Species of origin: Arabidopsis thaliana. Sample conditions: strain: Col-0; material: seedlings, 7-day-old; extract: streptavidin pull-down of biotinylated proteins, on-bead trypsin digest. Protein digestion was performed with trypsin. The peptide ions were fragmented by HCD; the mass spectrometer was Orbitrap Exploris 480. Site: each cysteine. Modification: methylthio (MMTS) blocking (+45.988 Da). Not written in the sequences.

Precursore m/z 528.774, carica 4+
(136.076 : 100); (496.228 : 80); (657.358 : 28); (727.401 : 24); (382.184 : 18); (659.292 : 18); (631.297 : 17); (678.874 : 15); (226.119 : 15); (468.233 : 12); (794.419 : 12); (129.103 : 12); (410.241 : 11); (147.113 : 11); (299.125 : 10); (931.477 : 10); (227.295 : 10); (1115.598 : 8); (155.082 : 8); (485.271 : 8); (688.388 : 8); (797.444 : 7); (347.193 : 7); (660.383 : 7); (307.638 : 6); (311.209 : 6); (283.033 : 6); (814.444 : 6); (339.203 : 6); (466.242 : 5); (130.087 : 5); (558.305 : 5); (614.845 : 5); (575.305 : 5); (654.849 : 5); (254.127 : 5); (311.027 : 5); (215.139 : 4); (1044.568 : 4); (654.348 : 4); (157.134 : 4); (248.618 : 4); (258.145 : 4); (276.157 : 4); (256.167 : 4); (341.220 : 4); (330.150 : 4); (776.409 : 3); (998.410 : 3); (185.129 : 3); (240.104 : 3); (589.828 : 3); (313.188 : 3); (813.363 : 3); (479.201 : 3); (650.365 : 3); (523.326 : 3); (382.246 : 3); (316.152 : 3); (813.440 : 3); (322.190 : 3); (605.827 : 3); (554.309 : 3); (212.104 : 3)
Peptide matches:
#1 RD[-18.0106]QNYPGAIAIHHPNVAEK 85%
#2 other 15%
Calculated monoisotopic mass: 2111.0661 Da | Explained intensity: 82% | Protein: Protease 1 (P15636)
Interpreted peaks: 129.103 y1-H2O; 130.087 y1-NH3; 136.076 imm(Y); 147.113 y1; 155.082 int(PG); 157.134 int(AI-CO); 185.129 int(AI); 212.104 int(PN); 226.119 int(PGA); 240.104 b4-NH3++; 248.618 b4++; 254.127 b2; 256.167 int(AIA); 258.145 y2-H2O; 276.157 y2; 313.188 int(GAIA); 322.190 int(AIH); 330.150 b5++; 339.203 int(PGAI); 347.193 y3; 382.184 b3; 410.241 int(PGAIA); 466.242 y8++; 468.233 a4; 479.201 b4-NH3; 485.271 y14+++; 496.228 b4; 523.326 int(PGAIAI); 558.305 y10++; 614.845 y11++; 631.297 a5; 650.365 y12++; 657.358 y6; 659.292 b5; 678.874 y13++; 727.401 y14++; 776.409 y7-H2O; 794.419 y7; 813.363 b7; 931.477 y8; 1044.568 y9; 1115.598 y10